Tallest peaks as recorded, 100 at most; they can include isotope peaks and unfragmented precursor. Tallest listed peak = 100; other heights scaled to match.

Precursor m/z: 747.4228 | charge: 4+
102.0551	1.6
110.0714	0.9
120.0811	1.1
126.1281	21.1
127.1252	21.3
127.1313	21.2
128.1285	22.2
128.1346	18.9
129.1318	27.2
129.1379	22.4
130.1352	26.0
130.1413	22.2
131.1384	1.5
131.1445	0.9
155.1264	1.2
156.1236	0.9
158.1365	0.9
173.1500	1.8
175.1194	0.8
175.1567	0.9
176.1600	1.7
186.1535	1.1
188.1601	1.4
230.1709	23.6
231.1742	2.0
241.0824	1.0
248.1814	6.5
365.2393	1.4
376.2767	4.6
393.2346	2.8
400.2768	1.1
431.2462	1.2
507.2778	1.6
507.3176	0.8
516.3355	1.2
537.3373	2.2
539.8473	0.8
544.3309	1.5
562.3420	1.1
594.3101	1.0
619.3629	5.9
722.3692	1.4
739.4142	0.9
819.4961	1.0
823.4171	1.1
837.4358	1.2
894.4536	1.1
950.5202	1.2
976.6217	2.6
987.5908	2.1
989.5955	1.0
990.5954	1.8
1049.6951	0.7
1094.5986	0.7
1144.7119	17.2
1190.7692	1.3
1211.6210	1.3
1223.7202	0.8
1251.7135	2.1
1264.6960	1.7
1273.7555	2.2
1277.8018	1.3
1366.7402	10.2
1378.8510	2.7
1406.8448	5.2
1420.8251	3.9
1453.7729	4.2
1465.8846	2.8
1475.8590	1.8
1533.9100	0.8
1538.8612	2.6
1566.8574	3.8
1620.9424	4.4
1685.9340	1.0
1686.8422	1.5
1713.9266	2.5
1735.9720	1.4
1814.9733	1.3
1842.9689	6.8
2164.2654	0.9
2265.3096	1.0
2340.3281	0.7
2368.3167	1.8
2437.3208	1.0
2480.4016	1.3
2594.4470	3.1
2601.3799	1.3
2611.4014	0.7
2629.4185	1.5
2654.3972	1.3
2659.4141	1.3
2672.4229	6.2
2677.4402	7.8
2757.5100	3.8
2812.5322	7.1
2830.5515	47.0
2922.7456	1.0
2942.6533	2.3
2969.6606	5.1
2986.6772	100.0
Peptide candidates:
- [+229.1629]-YNSQTAK[+229.1629]DSIFEPAK[+229.1629]GGEK[+229.1629] (prob. 99%)
Elemental formula: C122[13C]16H220N28[15N]4O40 | Error: +1.3 ppm | Share of listed intensity explained: 75% | Bonds covered: 16 of 18 | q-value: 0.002 | Protein match: Double-stranded RNA-specific adenosine deaminase (ADAR, P55265) | Position in protein: 930-948 | Residues whose order the peaks leave open: P13-A14, G17-E18
What each peak is: 102.0551 -> E immonium, 120.0811 -> F immonium, 126.1281 -> reporter ion, 127.1252 -> reporter ion, 127.1313 -> reporter ion, 128.1285 -> reporter ion, 128.1346 -> reporter ion, 129.1318 -> reporter ion, 129.1379 -> reporter ion, 130.1352 -> reporter ion, 130.1413 -> reporter ion, 131.1384 -> reporter ion, 131.1445 -> reporter ion, 230.1709 -> whole tag, 231.1742 -> whole tag iso1, 365.2393 -> a1, 376.2767 -> y1, 393.2346 -> b1, 507.2778 -> b2, 544.3309 -> y3-H2O, 562.3420 -> y3, 594.3101 -> b3, 619.3629 -> y4, 722.3692 -> b4, 823.4171 -> b5, 894.4536 -> b6, 976.6217 -> y5, 1144.7119 -> y7, 1223.7202 -> a7, 1251.7135 -> b7, 1273.7555 -> y8, 1366.7402 -> b8, 1420.8251 -> y9, 1453.7729 -> b9, 1533.9100 -> y10, 1538.8612 -> a10, 1566.8574 -> b10, 1620.9424 -> y11, 1685.9340 -> a11, 1713.9266 -> b11, 1735.9720 -> y12, 1814.9733 -> a12, 1842.9689 -> b12, 2164.2654 -> y14, 2265.3096 -> y15, 2340.3281 -> a15, 2368.3167 -> b15, 2480.4016 -> y17, 2594.4470 -> y18, 2611.4014 -> b18, 2986.6772 -> parent

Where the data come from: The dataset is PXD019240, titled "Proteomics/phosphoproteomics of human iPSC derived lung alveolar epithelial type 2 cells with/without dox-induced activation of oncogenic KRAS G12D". The sample analysed here came from Homo sapiens. Recorded for this sample: strain: iPSC line with NKX2-1 GFP and SFTPC tdTomato reporters; material: iPSC-derived alveolar epithelial type 2 cells; genotype: doxycycline-inducible KRAS G12D in AAVS1; extract: whole proteome; tmt mix: doxycycline vs vehicle. Protein cleavage by trypsin. Analysis was carried out on Q Exactive HF-X. Fragments with a clear isotope pattern were recalculated as singly charged ions.